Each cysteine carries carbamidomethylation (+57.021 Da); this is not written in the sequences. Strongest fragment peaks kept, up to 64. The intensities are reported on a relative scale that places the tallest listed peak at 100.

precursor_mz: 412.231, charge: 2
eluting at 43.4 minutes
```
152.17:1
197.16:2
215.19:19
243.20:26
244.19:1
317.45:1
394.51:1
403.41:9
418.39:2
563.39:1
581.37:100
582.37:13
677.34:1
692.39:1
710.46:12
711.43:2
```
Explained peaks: 418.39 (y_4); 581.37 (y_5); 710.46 (y_6); 243.20 (b_2); 563.39 (y_5-H2O); 692.39 (y_6-H2O); 215.19 (a_2); 403.41 (prec-H2O 2+); 582.37 (y_5 iso1); 711.43 (y_6 iso1)
Sequence: LEYTGIK (confident, 99%)
Modified residues: none
Chemical formula: C38H62N8O12
Intensity explained: 96%
Backbone bonds with an ion: 3 of 6
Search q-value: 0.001
Neutral mass: 822.447 Da
Order taken from the database: T4-K7

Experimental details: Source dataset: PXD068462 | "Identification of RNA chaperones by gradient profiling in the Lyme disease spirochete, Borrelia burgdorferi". Sample from Borreliella burgdorferi. Sample details: run type: fraction series; strain: B31-5A4; material: cell lysate; medium: BSK-II medium; extract: glycerol gradient 10-40% fraction; fraction: fraction 1. The enzyme used for digestion was trypsin. Fragment spectra were generated by CID and measured on LTQ Orbitrap Velos. Fragment tolerance: 0.5 m/z.